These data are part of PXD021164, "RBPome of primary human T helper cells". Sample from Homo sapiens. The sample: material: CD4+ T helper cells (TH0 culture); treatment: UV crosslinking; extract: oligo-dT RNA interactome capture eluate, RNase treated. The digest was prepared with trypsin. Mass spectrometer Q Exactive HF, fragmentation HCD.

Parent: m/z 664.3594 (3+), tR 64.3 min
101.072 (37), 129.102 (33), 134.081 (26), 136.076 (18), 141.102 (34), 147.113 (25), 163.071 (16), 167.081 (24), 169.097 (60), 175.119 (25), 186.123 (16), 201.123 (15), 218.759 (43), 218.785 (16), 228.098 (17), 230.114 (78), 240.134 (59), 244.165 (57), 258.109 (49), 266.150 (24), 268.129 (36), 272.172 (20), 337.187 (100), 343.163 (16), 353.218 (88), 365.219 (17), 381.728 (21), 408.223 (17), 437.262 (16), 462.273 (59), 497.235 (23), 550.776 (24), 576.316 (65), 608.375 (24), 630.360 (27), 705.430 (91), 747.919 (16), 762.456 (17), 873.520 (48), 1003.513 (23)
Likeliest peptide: AE(+57.02)PAAPPAAPSTPAPPPAVPK - long shot, 20%; alternatively (+57.02)-AEPAAPPAAPSTPAPPPAVPK - long shot, 20%
The fragments leave the site open.
Peak labels, assuming the first: 337.19 -> int PAAP; 705.43 -> y7+; 353.22 -> y7++; 230.11 -> a2+; 462.27 -> int PPPAV; 240.13 -> int PAA; 244.17 -> y2+; 258.11 -> b2+; 873.52 -> y9+; 129.10 -> y1-H2O+; 147.11 -> y1+; 608.38 -> y6+; 266.15 -> int APP; 497.24 -> b5+; 365.22 -> int PPAV; 747.92 -> y16++; 437.26 -> y9++